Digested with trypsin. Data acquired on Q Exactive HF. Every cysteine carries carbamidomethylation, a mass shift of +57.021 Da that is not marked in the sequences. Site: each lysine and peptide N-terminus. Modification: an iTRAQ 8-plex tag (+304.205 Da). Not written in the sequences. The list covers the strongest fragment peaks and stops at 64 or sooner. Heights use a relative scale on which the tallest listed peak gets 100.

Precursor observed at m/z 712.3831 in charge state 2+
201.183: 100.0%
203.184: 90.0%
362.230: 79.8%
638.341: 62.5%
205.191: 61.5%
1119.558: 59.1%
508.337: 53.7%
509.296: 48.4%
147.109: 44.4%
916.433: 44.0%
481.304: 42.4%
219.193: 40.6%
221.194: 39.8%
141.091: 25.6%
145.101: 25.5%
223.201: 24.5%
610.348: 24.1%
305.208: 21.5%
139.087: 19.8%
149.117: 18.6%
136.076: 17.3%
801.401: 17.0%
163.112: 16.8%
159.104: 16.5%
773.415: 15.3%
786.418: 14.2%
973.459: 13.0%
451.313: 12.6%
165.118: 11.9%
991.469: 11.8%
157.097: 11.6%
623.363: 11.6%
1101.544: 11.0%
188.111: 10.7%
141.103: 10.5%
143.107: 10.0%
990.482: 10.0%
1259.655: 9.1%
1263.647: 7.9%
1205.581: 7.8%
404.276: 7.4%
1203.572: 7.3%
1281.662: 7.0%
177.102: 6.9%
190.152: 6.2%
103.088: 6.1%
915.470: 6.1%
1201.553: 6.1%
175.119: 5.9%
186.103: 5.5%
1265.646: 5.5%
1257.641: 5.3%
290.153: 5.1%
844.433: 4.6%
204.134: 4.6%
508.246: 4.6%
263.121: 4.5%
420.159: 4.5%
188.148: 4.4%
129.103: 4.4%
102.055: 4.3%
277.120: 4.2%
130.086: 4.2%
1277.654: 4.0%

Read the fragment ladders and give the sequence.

The precursor ion (m/z 712.3831, charge 2+) has a neutral mass of 1422.752 Da.

y series, read from the C-terminus, starting from water plus a proton (19.018):
y1 451.313: +432.295 = K(+304.21)
y2 508.337: +57.024 = G
y3 623.363: +115.026 = D
y4 786.418: +163.055 = Y
y5 915.470: +129.052 = E
Last y ion to whole peptide (MH+): 508.29 = a gap that could be F + G, after taking off the terminal +304.21

Series: b; read from: N-terminus; start: a proton (1.007):
b1 362.230: +361.223 = G with the terminal +304.21
b2 509.296: +147.066 = F
b3 638.341: +129.045 = E
b4 801.401: +163.060 = Y
b5 916.433: +115.032 = D
b6 973.459: +57.026 = G
Subtract the last b ion from the whole peptide (MH+, less water): 432.29 = K(+304.21)

The peptide assignment is GFEYDGK, for which the calculated mass is 1422.760 Da.

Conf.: 0.99
Peaks accounted for: {"362.230": "b1", "638.341": "b3", "508.337": "y2", "509.296": "b2", "916.433": "b5", "481.304": "a2", "610.348": "a3", "305.208": "cleaved tag", "136.076": "imm(Y)", "801.401": "b4", "786.418": "y4", "973.459": "b6", "451.313": "y1", "623.363": "y3", "915.470": "y5", "102.055": "imm(E)"}